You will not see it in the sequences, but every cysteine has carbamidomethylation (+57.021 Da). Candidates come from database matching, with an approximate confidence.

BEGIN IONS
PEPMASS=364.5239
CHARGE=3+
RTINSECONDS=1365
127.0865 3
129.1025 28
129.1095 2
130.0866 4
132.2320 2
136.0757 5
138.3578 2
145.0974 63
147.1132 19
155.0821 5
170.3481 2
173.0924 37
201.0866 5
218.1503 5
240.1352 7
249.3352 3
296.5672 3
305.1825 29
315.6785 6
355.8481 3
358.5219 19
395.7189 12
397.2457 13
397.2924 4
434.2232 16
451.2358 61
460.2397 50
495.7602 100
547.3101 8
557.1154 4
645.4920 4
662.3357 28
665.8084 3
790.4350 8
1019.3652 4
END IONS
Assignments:
y1 +K	147.11
y2 +A	218.15
y3 +S	305.18
y4 +E	434.22
y5 +L	547.31
y6 +D	662.34
y7 +K	790.44
y7^2	395.72
y8^2 +E	460.24
y9^2 +A	495.76
b2 +TA	173.09
y1-18	129.10
y1-17	130.09
y8-18^2	451.24
b2-18	155.08
a2	145.10
precursor-18^3	358.52
AE internal	201.09
Best match: TAEKDLESAK
Chance of being right: 99%
PTMs: none; Theoretical neutral mass: 1090.5506 Da; Precursor mass error: -0.7 ppm; Backbone bonds with an ion: 9 of 9; From protein: Rap1 GTPase-GDP dissociation stimulator 1 (RAP1GDS1, P52306); Position in protein: 524-533; Organism: Homo sapiens; Measured neutral mass: 1090.550 Da

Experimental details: The sample material stems from Homo sapiens. Peptides were fragmented with HCD.